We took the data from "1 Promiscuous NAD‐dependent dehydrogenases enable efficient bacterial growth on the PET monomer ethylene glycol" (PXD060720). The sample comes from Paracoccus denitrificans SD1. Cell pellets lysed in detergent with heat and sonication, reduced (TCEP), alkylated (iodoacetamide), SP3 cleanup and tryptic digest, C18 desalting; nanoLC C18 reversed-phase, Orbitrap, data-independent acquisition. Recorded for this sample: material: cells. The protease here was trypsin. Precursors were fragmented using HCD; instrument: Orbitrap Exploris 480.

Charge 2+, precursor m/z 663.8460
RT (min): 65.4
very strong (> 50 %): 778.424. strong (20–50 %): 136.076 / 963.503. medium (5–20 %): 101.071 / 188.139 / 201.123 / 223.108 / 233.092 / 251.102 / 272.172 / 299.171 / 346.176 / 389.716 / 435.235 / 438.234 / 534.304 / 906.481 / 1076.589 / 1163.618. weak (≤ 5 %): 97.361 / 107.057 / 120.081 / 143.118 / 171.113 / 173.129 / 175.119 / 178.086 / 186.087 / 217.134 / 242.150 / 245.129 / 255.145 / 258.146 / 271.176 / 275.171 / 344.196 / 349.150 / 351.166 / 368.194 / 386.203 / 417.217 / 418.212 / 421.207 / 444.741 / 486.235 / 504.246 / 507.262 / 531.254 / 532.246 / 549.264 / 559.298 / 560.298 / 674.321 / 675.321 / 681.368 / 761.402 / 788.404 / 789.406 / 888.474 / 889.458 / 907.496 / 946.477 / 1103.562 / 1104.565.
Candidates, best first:
* YSLGQPFVYPR - fair
* YSIGQPFVYPR - speculative
Leucine and isoleucine cannot be told apart here.
Fragment annotation under the best match: 175.12 [y1], 272.17 [y2], 435.24 [y3], 534.30 [y4], 681.37 [y5], 778.42 [y6], 389.72 [y6(2+)], 906.48 [y7], 963.50 [y8], 1076.59 [y9], 1163.62 [y10], 251.10 [b2], 421.21 [b4], 549.26 [b5], 255.15 [y2-NH3], 418.21 [y3-NH3], 761.40 [y6-NH3], 889.46 [y7-NH3], 946.48 [y8-NH3], 233.09 [b2-H2O], 346.18 [b3-H2O], 531.25 [b5-H2O], 223.11 [a2], 143.12 [LG-CO internal], 171.11 [LG internal], 173.13 [SL-CO internal], 186.09 [GQ internal], 201.12 [SL internal], 217.13 [PF-CO internal], 245.13 [PF internal], 258.15 [SLG internal], 299.17 [LGQ internal], 344.20 [PFV internal], 386.20 [SLGQ internal], 507.26 [PFVY internal], 101.07 [imm Q], 120.08 [imm F], 136.08 [imm Y]